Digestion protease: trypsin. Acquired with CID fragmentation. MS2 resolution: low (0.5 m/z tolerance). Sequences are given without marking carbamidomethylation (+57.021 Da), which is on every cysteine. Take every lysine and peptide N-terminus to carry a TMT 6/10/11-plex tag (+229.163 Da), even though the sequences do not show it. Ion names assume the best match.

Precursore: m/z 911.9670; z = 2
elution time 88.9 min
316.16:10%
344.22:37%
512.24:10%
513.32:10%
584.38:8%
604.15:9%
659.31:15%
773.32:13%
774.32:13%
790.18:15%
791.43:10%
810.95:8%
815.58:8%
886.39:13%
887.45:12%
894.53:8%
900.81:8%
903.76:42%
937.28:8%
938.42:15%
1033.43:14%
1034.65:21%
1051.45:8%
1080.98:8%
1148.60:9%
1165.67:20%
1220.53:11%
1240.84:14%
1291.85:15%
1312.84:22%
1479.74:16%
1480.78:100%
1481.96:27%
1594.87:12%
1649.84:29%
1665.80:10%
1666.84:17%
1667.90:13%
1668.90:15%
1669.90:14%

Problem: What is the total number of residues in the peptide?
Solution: A total of 13 residues.

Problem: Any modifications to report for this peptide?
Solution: No modification to report.

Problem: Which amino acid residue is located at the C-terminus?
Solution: R = arginine.

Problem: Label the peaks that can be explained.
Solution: 604.15 = y5 | 790.18 = y6 +W | 937.28 = y7 +F | 1479.74 = y12 | 344.22 = b1 +N | 512.24 = b3 +PA | 659.31 = b4 +F | 773.32 = b5 +N | 886.39 = b6 +L | 1033.43 = b7 +F | 316.16 = a1 | 903.76 = p-NH3^2

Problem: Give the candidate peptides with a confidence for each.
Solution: NPAFNLFWAGWDR
Conf.: almost certain
Also possible: none found

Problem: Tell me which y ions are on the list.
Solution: y5, y6, y7 and y12.